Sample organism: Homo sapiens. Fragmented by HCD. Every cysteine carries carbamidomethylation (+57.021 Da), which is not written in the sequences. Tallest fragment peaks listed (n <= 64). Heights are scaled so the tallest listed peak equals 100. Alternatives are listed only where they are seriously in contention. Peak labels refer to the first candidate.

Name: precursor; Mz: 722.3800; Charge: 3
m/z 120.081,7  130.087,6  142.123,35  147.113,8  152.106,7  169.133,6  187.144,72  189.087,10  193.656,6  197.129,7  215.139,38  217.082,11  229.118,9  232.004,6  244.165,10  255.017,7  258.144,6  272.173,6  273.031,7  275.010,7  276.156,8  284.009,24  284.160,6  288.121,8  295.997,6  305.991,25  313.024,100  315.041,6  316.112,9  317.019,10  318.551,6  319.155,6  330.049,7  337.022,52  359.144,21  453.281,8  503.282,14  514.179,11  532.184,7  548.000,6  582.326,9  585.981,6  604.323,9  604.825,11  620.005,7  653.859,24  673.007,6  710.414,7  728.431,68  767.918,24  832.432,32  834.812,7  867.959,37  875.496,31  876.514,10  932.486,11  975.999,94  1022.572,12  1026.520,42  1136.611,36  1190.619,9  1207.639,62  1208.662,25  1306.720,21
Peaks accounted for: 120.08 imm(F), 187.14 a2, 197.13 b2-H2O, 215.14 b2, 284.16 b3-H2O, 316.11 internal AED, 604.32 y10++, 604.83 y10++ isotope, 653.86 y11++, 710.41 y12++, 767.92 y13++, 832.43 y14++, 867.96 y15++, 932.49 y16++, 976.00 y17++, 1026.52 y18++, 1136.61 y9, 1190.62 y10-NH3, 1207.64 y10, 1306.72 y11
Ranking: {"ITSEAEDLVAN[Deamidated]FFPKKLLE": "90%"}
Mods: deamidation on N11
Chemical formula: C100H157N21O32
Theoretical neutral mass: 2164.1304 Da
Error: -5.6 ppm
Cleavages seen: 10 of 18
From protein: Proteasome activator complex subunit 3 (PSME3, P61289)
Order taken from the database: N11-E19